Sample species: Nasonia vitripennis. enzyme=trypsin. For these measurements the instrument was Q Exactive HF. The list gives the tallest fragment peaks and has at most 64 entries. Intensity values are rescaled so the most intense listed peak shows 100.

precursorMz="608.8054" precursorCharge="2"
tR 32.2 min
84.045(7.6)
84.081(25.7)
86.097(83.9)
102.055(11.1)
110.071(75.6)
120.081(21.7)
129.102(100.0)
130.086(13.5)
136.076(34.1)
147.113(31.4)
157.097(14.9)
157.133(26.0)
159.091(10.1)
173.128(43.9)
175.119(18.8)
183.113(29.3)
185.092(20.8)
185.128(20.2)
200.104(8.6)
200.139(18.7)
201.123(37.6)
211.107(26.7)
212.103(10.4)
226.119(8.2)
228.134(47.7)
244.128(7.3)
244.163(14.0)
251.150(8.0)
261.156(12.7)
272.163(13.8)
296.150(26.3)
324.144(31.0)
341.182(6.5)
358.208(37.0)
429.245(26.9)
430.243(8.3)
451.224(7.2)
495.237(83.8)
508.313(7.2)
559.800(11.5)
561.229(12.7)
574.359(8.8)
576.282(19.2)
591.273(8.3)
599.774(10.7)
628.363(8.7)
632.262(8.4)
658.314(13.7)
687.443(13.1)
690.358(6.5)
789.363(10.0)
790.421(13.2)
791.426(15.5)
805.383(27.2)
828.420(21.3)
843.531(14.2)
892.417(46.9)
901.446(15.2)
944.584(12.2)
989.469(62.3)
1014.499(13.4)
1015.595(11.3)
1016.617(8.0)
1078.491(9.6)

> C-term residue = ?
Lysine, written K.

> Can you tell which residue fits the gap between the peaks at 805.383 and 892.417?
Delta = 87.034; match: serine (S) (residue mass 87.032).

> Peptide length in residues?
The peptide has 11 residues.

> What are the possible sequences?
LNPSFNDAPNK
Reliability: 0.90
Alternatives: n/a

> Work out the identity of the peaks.
147.113,y1
261.156,y2
358.208,y3
429.245,y4
658.314,y6
805.383,y7
892.417,y8
989.469,y9
495.237,y9++
228.134,b2
129.102,y1-H2O
130.086,y1-NH3
244.128,y2-NH3
341.182,y3-NH3
211.107,b2-NH3
200.139,a2
561.229,int. PSFND
84.081,immonium K-NH3
86.097,immonium L/I
120.081,immonium F

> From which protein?
Glycogen debranching enzyme (A0A7M7IZC2), residues 250 to 260; number of other genes with the same peptide: 2.